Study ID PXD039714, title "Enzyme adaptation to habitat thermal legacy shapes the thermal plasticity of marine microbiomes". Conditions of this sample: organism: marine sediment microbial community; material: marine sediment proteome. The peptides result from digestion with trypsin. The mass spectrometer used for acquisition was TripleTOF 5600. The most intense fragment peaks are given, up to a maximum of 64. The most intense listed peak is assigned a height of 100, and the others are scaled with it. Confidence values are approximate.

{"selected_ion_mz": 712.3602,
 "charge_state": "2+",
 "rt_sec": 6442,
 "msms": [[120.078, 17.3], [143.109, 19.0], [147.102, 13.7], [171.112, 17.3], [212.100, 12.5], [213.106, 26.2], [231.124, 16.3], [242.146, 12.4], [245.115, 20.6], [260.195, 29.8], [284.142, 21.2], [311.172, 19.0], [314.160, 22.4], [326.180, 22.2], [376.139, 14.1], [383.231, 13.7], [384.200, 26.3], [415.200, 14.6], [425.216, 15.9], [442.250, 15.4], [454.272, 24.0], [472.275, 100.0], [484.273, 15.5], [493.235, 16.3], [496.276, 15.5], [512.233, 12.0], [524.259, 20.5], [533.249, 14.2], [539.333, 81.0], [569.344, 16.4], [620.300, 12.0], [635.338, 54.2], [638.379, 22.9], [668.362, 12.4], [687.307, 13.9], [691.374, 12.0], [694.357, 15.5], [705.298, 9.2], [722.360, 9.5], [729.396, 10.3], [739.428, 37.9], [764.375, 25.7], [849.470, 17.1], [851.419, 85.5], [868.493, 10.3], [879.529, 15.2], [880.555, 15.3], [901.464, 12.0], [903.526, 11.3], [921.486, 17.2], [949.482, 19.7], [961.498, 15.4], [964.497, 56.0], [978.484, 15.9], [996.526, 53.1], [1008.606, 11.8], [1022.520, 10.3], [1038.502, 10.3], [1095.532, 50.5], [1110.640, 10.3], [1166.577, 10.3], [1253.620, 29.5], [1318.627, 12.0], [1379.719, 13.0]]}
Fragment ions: 260.195 (y2), 472.275 (y4), 635.338 (y5), 764.375 (y6), 851.419 (y7), 964.497 (y8), 1095.532 (y9), 1166.577 (y10), 1253.620 (y11), 171.112 (b2), 454.272 (y4-H2O), 311.172 (b4-H2O)
Interpretation: VASAMLSEYPDLK
How sure: toss-up, 50%
Lower-ranked matches: VASAMLSEYPDIK - toss-up, 50%
These differ only by I and L, which have the same mass.
Measured neutral mass: 1422.706 Da